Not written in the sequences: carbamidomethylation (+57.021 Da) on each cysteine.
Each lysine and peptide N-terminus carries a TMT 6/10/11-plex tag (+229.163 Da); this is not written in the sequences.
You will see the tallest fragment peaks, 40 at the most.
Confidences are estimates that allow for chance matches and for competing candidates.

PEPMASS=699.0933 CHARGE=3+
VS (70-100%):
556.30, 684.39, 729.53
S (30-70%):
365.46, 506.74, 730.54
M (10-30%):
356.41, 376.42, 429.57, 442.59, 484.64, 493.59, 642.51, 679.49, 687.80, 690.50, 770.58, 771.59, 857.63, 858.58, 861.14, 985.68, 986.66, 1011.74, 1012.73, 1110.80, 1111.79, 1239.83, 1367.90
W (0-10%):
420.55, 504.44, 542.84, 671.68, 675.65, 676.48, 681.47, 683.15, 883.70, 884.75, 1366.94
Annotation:
376.42: y1
504.44: y2
729.53: y4
365.46: y4(2+)
857.63: y5
429.57: y5(2+)
985.68: y6
493.59: y6(2+)
542.84: y7(2+)
642.51: b4
770.58: b5
883.70: b6
442.59: b6(2+)
1011.74: b7
506.74: b7(2+)
1110.80: b8
556.30: b8(2+)
1366.94: b10
684.39: b10(2+)
730.54: y4 13C
771.59: b5 13C
858.58: y5 13C
986.66: y6 13C
Best candidate: VVTIQLQVQQPQQK (very high, 99%)
Modified residues: only the fixed ones
Formula: C88[13C]8H165N23[15N]2O26
Mass error: +0.7 ppm
Matched intensity: 75%
Cleavages seen: 9 of 13
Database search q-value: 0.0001
Protein: Chromodomain-helicase-DNA-binding protein 8 (CHD8, Q9HCK8)
Protein's organism: Homo sapiens
Measured neutral mass: 2094.258 Da
Order taken from the database: V1-I4, P11-Q12

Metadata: The sample material stems from Homo sapiens. Sample details: run type: fraction series; strain: Jurkat; material: cells; health: T-cell acute lymphoblastic leukemia cell line; time: 4 hours; tmt channels: vehicle (DMSO) x3, ALV1 1 µM, ALV2 1 µM; fraction: 17. The peptides result from digestion with trypsin. Spectra from Orbitrap Fusion Lumos, fragmentation method CID. Fragment m/z values are accurate only to about 0.5.